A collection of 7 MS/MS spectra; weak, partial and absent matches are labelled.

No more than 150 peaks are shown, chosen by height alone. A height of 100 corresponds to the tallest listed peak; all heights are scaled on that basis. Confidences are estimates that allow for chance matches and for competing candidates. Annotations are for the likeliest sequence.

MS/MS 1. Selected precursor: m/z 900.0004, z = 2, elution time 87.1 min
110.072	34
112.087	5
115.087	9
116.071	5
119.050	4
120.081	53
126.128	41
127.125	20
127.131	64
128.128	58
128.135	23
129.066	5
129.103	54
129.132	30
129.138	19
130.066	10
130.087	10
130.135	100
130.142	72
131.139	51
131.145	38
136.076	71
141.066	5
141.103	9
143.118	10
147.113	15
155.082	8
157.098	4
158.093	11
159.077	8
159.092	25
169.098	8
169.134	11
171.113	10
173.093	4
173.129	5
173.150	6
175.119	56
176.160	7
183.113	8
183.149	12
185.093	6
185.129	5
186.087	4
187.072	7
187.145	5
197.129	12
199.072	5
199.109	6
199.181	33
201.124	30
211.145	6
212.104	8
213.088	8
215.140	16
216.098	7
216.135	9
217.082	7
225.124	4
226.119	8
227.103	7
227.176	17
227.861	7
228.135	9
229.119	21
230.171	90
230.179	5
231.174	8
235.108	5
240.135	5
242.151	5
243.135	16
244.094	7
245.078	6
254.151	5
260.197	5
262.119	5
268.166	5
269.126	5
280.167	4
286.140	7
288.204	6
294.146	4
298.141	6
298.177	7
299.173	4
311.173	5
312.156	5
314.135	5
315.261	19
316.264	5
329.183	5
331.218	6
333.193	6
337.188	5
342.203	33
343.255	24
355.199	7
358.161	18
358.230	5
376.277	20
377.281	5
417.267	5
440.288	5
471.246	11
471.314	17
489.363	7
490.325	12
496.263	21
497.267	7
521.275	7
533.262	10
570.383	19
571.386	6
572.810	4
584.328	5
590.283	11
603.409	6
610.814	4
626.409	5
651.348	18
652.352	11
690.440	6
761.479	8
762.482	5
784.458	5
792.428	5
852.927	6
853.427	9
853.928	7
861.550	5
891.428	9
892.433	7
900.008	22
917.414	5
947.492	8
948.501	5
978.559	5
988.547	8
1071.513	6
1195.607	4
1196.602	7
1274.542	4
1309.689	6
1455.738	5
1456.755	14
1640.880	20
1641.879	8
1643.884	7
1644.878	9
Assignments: 175.119 [y1]; 651.348 [y5]; 1195.607 [y11]; 343.255 [b1]; 490.325 [b2]; 603.409 [b3]; 690.440 [b4]; 761.479 [b5]; 158.093 [y1-NH3]; 315.261 [a1]; 242.151 [AVA internal]; 329.183 [SAVA internal]; 112.087 [imm. R-NH3]; 120.081 [imm. F]; 136.076 [imm. Y]; 230.171 [cleaved tag]; 126.128 [reporter ion]; 127.125 [reporter ion]; 127.131 [reporter ion]; 128.128 [reporter ion]; 128.135 [reporter ion]; 129.132 [reporter ion]; 129.138 [reporter ion]; 130.135 [reporter ion]; 130.142 [reporter ion]; 131.139 [reporter ion]; 131.145 [reporter ion]; 231.174 [cleaved tag isotope]; 316.264 [a1 isotope]; 652.352 [y5 isotope]; 762.482 [b5 isotope]; 1196.602 [y11 isotope]
Likeliest peptide: (+229.16)-IFLSAVATDAYLER at M+1, probability 0.70 or none of these, probability 0.30

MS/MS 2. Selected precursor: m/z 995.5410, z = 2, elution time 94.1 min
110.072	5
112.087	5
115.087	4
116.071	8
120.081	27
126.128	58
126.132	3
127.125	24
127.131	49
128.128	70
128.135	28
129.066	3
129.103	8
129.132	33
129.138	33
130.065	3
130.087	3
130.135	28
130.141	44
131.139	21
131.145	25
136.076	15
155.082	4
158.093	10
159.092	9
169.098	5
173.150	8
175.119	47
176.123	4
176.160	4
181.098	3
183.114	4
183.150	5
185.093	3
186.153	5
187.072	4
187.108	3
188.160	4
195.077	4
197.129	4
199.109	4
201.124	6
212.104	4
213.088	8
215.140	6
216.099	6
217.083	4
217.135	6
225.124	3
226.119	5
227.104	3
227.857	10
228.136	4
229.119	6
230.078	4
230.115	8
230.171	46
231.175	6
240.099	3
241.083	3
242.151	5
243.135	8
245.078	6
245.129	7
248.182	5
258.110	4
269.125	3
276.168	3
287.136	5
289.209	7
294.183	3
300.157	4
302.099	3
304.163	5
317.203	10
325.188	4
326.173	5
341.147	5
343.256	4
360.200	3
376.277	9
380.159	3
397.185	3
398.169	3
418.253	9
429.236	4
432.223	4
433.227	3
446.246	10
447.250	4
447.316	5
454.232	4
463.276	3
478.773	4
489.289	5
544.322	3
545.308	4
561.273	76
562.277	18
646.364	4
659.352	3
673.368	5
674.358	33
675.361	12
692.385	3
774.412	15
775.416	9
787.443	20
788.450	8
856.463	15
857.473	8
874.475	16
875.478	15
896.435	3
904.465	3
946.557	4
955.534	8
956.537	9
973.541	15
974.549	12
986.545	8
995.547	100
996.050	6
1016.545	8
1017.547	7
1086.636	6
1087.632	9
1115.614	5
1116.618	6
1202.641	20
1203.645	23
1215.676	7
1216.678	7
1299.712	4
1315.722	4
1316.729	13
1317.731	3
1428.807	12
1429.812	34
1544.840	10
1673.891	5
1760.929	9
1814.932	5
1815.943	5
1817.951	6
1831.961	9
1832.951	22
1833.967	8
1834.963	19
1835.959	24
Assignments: 175.119 [y1]; 304.163 [y2]; 432.223 [y3]; 545.308 [y4]; 673.368 [y5]; 774.412 [y6]; 1016.545 [y8]; 1115.614 [y9]; 1202.641 [y10]; 1315.722 [y11]; 1428.807 [y12]; 317.203 [b1]; 446.246 [b2]; 561.273 [b3]; 674.358 [b4]; 787.443 [b5]; 874.475 [b6]; 973.541 [b7]; 1086.636 [b8]; 1215.676 [b9]; 1316.729 [b10]; 158.093 [y1-NH3]; 287.136 [y2-NH3]; 856.463 [b6-H2O]; 955.534 [b7-H2O]; 289.209 [a1]; 418.253 [a2]; 646.364 [a4]; 169.098 [SV-H2O internal]; 183.114 [IS-H2O internal]; 187.108 [SV internal]; 201.124 [IS internal]; 212.104 [TQ-H2O internal]; 215.140 [LE-CO internal]; 217.083 [ED-CO internal]; 225.124 [LE-H2O internal]; 229.119 [DL internal]; 230.115 [TQ internal]; 240.099 [QE-H2O internal]; 242.151 [QL internal]; 243.135 [LE internal]; 245.078 [ED internal]; 258.110 [QE internal]; 429.236 [DLIS internal]; 112.087 [imm. R-NH3]; 230.171 [cleaved tag]; 126.128 [reporter ion]; 126.132 [reporter ion]; 127.125 [reporter ion]; 127.131 [reporter ion]; 128.128 [reporter ion]; 128.135 [reporter ion]; 129.132 [reporter ion]; 129.138 [reporter ion]; 130.135 [reporter ion]; 130.141 [reporter ion]; 131.139 [reporter ion]; 131.145 [reporter ion]; 176.123 [y1 isotope]; 231.175 [cleaved tag isotope]; 447.250 [b2 isotope]; 562.277 [b3 isotope]; 675.361 [b4 isotope]; 775.416 [y6 isotope]; 788.450 [b5 isotope]; 857.473 [b6-H2O isotope]; 875.478 [b6 isotope]; 956.537 [b7-H2O isotope]; 974.549 [b7 isotope]; 1017.547 [y8 isotope]; 1087.632 [b8 isotope]; 1116.618 [y9 isotope]; 1203.645 [y10 isotope]; 1216.678 [b9 isotope]; 1317.731 [b10 isotope]; 1429.812 [y12 isotope]
Likeliest peptide: (+229.16)-SEDLISVLETQLQER at M+1, probability 0.99

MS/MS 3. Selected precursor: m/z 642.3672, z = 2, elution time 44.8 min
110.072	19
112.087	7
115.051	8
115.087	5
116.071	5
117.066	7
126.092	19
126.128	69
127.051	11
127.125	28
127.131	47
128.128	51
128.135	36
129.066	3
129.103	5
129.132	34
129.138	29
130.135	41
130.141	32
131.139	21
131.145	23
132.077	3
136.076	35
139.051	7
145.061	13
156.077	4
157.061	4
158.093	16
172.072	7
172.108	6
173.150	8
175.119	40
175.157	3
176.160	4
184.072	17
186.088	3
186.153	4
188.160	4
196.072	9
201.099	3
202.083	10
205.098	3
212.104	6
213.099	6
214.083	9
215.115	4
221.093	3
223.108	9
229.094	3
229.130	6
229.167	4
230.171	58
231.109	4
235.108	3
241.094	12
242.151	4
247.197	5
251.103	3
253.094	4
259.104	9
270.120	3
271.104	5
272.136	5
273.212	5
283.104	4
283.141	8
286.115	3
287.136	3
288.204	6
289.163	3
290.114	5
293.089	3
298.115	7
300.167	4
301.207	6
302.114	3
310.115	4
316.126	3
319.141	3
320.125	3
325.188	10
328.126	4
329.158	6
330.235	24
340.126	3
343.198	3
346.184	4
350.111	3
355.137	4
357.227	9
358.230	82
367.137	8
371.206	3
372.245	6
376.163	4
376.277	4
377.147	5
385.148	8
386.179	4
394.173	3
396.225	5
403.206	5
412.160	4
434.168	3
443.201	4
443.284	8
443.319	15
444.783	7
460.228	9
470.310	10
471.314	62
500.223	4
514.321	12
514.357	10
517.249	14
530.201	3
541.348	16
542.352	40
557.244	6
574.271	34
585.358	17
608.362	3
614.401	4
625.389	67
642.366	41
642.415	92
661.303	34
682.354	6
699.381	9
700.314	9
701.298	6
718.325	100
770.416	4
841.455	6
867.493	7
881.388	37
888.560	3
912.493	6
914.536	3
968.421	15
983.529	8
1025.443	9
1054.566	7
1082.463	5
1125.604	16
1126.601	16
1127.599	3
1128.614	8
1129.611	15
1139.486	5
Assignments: 175.119 [y1]; 699.381 [y7]; 770.416 [y8]; 841.455 [y9]; 912.493 [y10]; 983.529 [y11]; 301.207 [b1]; 372.245 [b2]; 443.284 [b3]; 514.321 [b4]; 585.358 [b5]; 867.493 [b9]; 158.093 [y1-NH3]; 287.136 [y2-NH3]; 682.354 [y7-NH3]; 273.212 [a1]; 642.366 [precursor^2]; 112.087 [imm. R-NH3]; 230.171 [cleaved tag]; 126.128 [reporter ion]; 127.125 [reporter ion]; 127.131 [reporter ion]; 128.128 [reporter ion]; 128.135 [reporter ion]; 129.132 [reporter ion]; 129.138 [reporter ion]; 130.135 [reporter ion]; 130.141 [reporter ion]; 131.139 [reporter ion]; 131.145 [reporter ion]
Likeliest peptide: (+229.16)-AAAAAPGGAIER, probability 0.90

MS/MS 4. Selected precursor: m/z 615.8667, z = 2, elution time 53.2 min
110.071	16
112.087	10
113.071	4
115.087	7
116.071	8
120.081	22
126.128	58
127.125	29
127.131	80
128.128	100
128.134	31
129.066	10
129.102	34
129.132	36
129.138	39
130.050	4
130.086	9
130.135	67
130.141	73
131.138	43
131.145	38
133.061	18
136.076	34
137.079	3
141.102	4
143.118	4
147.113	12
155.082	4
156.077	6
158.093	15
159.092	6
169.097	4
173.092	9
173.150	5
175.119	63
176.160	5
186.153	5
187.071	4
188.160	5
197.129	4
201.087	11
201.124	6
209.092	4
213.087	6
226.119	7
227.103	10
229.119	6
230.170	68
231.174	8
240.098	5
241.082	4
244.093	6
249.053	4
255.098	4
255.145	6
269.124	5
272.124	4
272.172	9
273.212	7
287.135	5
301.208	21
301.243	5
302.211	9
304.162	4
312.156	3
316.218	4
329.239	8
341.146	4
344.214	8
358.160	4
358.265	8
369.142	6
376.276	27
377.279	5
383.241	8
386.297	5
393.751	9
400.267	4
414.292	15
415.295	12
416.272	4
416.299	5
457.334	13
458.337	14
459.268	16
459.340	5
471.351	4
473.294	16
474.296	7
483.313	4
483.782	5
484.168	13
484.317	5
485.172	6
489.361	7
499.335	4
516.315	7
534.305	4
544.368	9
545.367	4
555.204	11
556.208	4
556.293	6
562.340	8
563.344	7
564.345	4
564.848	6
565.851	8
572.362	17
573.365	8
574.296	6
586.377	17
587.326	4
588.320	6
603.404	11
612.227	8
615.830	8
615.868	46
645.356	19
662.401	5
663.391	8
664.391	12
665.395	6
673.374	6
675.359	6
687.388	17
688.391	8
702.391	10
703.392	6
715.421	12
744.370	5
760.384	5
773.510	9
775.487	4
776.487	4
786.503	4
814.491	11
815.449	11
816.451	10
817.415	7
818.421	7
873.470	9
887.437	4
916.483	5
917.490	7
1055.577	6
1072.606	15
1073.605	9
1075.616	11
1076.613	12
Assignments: 175.119 [y1]; 304.162 [y2]; 516.315 [y4]; 645.356 [y5]; 760.384 [y6]; 873.470 [y7]; 358.265 [b1]; 471.351 [b2]; 586.377 [b3]; 715.421 [b4]; 814.491 [b5]; 158.093 [y1-NH3]; 287.135 [y2-NH3]; 615.868 [precursor^2]; 112.087 [imm. R-NH3]; 230.170 [cleaved tag]; 126.128 [reporter ion]; 127.125 [reporter ion]; 127.131 [reporter ion]; 128.128 [reporter ion]; 128.134 [reporter ion]; 129.132 [reporter ion]; 129.138 [reporter ion]; 130.135 [reporter ion]; 130.141 [reporter ion]; 131.138 [reporter ion]; 131.145 [reporter ion]; 231.174 [cleaved tag isotope]
Likeliest peptide: (+229.16)-KLDEVIER, probability 0.75 or K(+229.16)LDEVIER, probability 0.20

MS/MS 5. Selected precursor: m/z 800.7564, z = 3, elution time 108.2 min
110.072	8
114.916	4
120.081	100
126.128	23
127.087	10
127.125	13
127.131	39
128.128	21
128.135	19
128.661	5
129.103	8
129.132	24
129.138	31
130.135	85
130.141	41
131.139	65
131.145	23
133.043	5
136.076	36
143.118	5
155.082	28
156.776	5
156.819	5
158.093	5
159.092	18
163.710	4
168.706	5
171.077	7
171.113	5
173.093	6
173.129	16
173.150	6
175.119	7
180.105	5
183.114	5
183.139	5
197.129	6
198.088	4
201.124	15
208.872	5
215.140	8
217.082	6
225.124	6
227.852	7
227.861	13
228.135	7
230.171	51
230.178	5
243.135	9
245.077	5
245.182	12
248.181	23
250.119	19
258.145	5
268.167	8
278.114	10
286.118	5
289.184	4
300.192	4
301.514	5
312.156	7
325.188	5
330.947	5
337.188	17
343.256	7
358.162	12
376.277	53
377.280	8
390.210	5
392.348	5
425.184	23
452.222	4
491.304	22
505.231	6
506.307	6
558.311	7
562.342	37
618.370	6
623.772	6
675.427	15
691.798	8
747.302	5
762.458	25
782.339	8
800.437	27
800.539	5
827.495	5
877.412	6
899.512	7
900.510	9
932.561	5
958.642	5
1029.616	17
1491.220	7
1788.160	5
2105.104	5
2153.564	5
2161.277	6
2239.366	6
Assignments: 376.277 [y1]; 491.304 [y2]; 562.342 [y3]; 675.427 [y4]; 762.458 [y5]; 932.561 [y7]; 1029.616 [y8]; 278.114 [b2]; 425.184 [b3]; 782.339 [b6]; 506.307 [y8-H2O^2]; 877.412 [b7-H2O]; 250.119 [a2]; 127.087 [PG-CO internal]; 143.118 [GL-CO internal]; 155.082 [PG internal]; 171.113 [GL internal]; 173.129 [SI-CO internal]; 183.114 [SI-H2O internal]; 201.124 [SI internal]; 215.140 [EI-CO internal]; 217.082 [ES internal]; 225.124 [EI-H2O internal]; 243.135 [EI internal]; 245.077 [DE internal]; 258.145 [GLS internal]; 268.167 [PGL internal]; 358.162 [IDE internal]; 505.231 [FIDE internal]; 120.081 [imm. F]; 136.076 [imm. Y]; 230.171 [cleaved tag]; 126.128 [reporter ion]; 127.125 [reporter ion]; 127.131 [reporter ion]; 128.128 [reporter ion]; 128.135 [reporter ion]; 129.132 [reporter ion]; 129.138 [reporter ion]; 130.135 [reporter ion]; 130.141 [reporter ion]; 131.139 [reporter ion]; 131.145 [reporter ion]; 377.280 [y1 isotope]
Likeliest peptide: NYFIDEIESIFPGLSLADK(+229.16), probability 0.99

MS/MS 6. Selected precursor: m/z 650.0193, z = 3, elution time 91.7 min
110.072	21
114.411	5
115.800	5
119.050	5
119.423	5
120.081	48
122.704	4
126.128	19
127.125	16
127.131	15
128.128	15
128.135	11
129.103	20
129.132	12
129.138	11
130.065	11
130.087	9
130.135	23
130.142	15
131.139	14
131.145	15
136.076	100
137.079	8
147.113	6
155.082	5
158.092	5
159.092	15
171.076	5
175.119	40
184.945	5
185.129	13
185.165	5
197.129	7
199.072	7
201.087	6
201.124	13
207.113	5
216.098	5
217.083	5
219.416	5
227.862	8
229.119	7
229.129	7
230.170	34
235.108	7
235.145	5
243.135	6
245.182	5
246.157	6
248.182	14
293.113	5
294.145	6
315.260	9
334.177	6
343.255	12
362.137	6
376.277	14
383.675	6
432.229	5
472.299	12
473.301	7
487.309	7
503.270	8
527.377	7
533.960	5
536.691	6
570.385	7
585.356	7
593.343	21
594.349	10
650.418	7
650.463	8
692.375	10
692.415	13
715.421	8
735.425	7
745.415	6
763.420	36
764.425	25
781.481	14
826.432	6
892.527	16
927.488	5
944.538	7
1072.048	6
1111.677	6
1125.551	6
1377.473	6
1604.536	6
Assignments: 175.119 [y1]; 246.157 [y2]; 593.343 [y5]; 692.415 [y6]; 892.527 [y8]; 343.255 [b1]; 472.299 [b2]; 763.420 [b5]; 158.092 [y1-NH3]; 229.129 [y2-NH3]; 745.415 [b5-H2O]; 315.260 [a1]; 735.425 [a5]; 334.177 [VYA internal]; 136.076 [imm. Y]; 230.170 [cleaved tag]; 126.128 [reporter ion]; 127.125 [reporter ion]; 127.131 [reporter ion]; 128.128 [reporter ion]; 128.135 [reporter ion]; 129.132 [reporter ion]; 129.138 [reporter ion]; 130.135 [reporter ion]; 130.142 [reporter ion]; 131.139 [reporter ion]; 131.145 [reporter ion]; 137.079 [imm. Y isotope]; 473.301 [b2 isotope]; 594.349 [y5 isotope]; 764.425 [b5 isotope]
Likeliest peptide: (+229.16)-IEYGAYESLVYAIAR at M+1, probability 0.99

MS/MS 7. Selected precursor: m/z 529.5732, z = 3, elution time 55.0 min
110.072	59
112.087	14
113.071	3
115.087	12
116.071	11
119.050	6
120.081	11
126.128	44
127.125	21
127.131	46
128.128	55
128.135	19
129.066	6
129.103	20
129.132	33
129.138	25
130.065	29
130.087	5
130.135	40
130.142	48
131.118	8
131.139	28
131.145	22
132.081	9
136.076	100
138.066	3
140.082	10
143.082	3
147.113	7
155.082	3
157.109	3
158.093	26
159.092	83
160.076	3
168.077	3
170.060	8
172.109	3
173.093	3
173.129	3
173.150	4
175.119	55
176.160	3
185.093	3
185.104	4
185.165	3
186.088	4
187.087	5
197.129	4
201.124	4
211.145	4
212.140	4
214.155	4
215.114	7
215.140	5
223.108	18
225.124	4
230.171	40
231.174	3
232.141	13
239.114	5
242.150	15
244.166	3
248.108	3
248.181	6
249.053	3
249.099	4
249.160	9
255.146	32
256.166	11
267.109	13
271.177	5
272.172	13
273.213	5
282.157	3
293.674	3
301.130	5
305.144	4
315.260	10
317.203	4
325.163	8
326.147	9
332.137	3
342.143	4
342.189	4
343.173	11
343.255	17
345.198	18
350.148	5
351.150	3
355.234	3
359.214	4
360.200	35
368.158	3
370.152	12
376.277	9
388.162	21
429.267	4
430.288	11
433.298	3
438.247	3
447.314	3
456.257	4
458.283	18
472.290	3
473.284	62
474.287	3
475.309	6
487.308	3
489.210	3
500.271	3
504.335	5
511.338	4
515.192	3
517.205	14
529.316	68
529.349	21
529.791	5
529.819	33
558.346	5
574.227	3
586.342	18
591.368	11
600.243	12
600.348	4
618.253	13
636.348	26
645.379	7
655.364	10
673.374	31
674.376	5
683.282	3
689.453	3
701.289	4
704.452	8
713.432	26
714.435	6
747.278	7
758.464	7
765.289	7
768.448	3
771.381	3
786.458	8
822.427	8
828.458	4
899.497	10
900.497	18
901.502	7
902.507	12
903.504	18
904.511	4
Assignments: 175.119 [y1]; 232.141 [y2]; 360.200 [y3]; 473.284 [y4]; 636.348 [y5]; 822.427 [y6]; 388.162 [b3]; 517.205 [b4]; 618.253 [b5]; 765.289 [b6]; 157.109 [y1-H2O]; 158.093 [y1-NH3]; 215.114 [y2-NH3]; 342.189 [y3-H2O]; 343.173 [y3-NH3]; 456.257 [y4-NH3]; 370.152 [b3-H2O]; 600.243 [b5-H2O]; 701.289 [b6-CH4SO]; 747.278 [b6-H2O]; 223.108 [a2]; 489.210 [a4]; 186.088 [QG internal]; 214.155 [IQ-CO internal]; 239.114 [HE-CO internal]; 242.150 [IQ internal]; 249.099 [HE-H2O internal]; 267.109 [HE internal]; 301.130 [YH internal]; 350.148 [WY internal]; 368.158 [HET internal]; 515.192 [HETM(+15.99) internal]; 110.072 [imm. H]; 112.087 [imm. R-NH3]; 136.076 [imm. Y]; 159.092 [imm. W]; 126.128 [reporter ion]; 127.125 [reporter ion]; 127.131 [reporter ion]; 128.128 [reporter ion]; 128.135 [reporter ion]; 129.132 [reporter ion]; 129.138 [reporter ion]; 130.135 [reporter ion]; 130.142 [reporter ion]; 131.139 [reporter ion]; 131.145 [reporter ion]; 474.287 [y4 isotope]
Likeliest peptide: SYHETM(+15.99)WYIQGR, probability 0.99

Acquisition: Sample source (organism): Drosophila melanogaster. Recorded for this sample: extract: iPOND streptavidin pull-down of EdU-labelled nascent chromatin; multiplexed conditions: EdU pulse and thymidine chase replicates. Cleaved with trypsin. Dissociation method: HCD.